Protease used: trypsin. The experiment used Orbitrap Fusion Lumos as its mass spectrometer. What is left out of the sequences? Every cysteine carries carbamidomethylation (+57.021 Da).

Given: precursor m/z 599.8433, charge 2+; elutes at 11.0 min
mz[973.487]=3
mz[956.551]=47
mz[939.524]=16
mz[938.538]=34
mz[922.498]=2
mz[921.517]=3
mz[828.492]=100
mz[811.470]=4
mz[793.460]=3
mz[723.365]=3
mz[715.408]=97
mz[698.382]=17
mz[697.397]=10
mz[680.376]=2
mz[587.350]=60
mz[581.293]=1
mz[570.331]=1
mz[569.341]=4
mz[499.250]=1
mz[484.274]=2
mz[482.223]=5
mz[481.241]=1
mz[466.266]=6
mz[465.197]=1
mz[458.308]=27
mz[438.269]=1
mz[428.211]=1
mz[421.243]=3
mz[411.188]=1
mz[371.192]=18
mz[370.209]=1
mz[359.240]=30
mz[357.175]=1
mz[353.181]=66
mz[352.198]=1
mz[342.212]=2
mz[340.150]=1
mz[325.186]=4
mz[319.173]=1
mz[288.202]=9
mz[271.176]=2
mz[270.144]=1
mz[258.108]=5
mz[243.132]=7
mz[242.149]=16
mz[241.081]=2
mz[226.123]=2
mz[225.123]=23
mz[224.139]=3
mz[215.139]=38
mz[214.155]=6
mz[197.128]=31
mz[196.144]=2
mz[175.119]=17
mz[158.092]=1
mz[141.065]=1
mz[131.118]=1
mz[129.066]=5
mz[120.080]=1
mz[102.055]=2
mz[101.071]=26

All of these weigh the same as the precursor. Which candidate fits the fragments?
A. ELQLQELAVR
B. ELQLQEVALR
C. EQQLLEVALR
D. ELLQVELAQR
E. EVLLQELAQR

Option B.

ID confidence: 0.99
Fragment assignments: imm(Q) 101.071 | a1 102.055 | y1-NH3 158.092 | y1 175.119 | int. LQ-CO 214.155 | a2 215.139 | b2-H2O 225.123 | int. LQ 242.149 | b2 243.132 | int. QE 258.108 | y2-NH3 271.176 | y2 288.202 | y3-NH3 342.212 | b3-H2O 353.181 | int. QEV 357.175 | y3 359.240 | int. QLQ 370.209 | b3 371.192 | int. QEVA 428.211 | y4 458.308 | b4-H2O 466.266 | b4 484.274 | int. QLQE 499.250 | y5-H2O 569.341 | y5 587.350 | y6-H2O 697.397 | y6-NH3 698.382 | y6 715.408 | b6-H2O 723.365 | y7-NH3 811.470 | y7 828.492 | y8-H2O 938.538 | y8-NH3 939.524 | y8 956.551